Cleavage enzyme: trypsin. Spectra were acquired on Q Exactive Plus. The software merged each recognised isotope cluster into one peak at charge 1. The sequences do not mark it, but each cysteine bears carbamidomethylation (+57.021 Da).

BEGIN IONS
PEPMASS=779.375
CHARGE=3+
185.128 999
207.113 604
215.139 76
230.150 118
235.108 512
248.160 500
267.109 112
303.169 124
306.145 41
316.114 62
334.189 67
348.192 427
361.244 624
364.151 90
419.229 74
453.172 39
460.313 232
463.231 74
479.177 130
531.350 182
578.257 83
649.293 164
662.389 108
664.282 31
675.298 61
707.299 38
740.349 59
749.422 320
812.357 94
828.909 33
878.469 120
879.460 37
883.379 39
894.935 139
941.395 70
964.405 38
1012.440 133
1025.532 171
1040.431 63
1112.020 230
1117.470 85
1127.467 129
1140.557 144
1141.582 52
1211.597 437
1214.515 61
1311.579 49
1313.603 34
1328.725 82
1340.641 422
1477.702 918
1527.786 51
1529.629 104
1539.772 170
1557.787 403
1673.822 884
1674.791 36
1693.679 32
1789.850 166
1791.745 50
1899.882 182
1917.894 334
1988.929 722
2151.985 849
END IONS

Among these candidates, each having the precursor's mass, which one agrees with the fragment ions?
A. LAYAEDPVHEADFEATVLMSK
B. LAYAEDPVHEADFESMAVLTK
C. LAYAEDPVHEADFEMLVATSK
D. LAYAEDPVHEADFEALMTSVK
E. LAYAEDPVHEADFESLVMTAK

LAYAEDPVHEADFESMAVLTK, choice B.

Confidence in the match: 99%
Peak identities: {"b2": 185.128, "int(AY-CO)": 207.113, "int(LT)": 215.139, "y2-H2O": 230.150, "int(AY)": 235.108, "y2": 248.160, "int(HE)": 267.109, "int(AYA)": 306.145, "int(AED)": 316.114, "int(PVH)": 334.189, "b3": 348.192, "y3": 361.244, "int(YAE)": 364.151, "b4": 419.229, "int(HEAD)": 453.172, "y4": 460.313, "int(PVHE)": 463.231, "int(YAED)": 479.177, "y5": 531.350, "int(PVHEAD)": 649.293, "y6": 662.389, "y7": 749.422, "y8": 878.469, "y16 2+": 894.935, "y9": 1025.532, "y20 2+": 1112.020, "y10": 1140.557, "y11": 1211.597, "b12": 1311.579, "y12": 1340.641, "y13": 1477.702, "y15": 1673.822, "y17-H2O": 1899.882, "y17": 1917.894, "y18": 1988.929, "y19": 2151.985}